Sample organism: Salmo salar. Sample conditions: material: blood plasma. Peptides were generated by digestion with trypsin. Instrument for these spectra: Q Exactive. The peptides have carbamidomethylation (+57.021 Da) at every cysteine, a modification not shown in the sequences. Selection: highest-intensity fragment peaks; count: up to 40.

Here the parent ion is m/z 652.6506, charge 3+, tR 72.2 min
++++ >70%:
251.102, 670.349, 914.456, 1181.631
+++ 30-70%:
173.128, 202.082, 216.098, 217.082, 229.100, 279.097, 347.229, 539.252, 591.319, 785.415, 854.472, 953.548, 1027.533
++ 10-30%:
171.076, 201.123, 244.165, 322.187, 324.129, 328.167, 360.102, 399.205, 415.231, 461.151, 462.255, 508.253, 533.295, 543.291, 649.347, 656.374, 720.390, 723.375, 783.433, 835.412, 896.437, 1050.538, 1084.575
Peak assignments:
  347.229 y3
  462.255 y4
  533.295 y5
  670.349 y6
  783.433 y7
  854.472 y8
  953.548 y9
  1084.575 y10
  1181.631 y11
  591.319 y11(2+)
  201.123 b2
  173.128 a2
  322.187 internal AIH
  324.129 internal HAD
  328.167 internal PMV
  360.102 internal DED
  399.205 internal PMVA
  461.151 internal TDED
  649.347 internal PMVAIH
Sequences that fit:
1) ISNTDEDPMVAIHADSKL | high
Modified residues: none | Monoisotopic mass: 1954.9306 Da | Mass error: -0.3 ppm | Matched intensity: 46% | Bonds covered: 10 of 17 | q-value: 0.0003 | Protein match: Alpha-amylase (LOC100136478, A0ABM3EGJ1) | Organism: Salmo salar | Neutral mass: 1954.930 Da | Order taken from the database: I1-S2, N3-D7, S16-L18
Apparently also in the isolation window: DYIEELQGNPK (2+, m/z 653.32): y2 244.165, b2 279.097, y4 415.231, y5 543.291, y6 656.374, y7 785.415, y8 914.456, y9 1027.533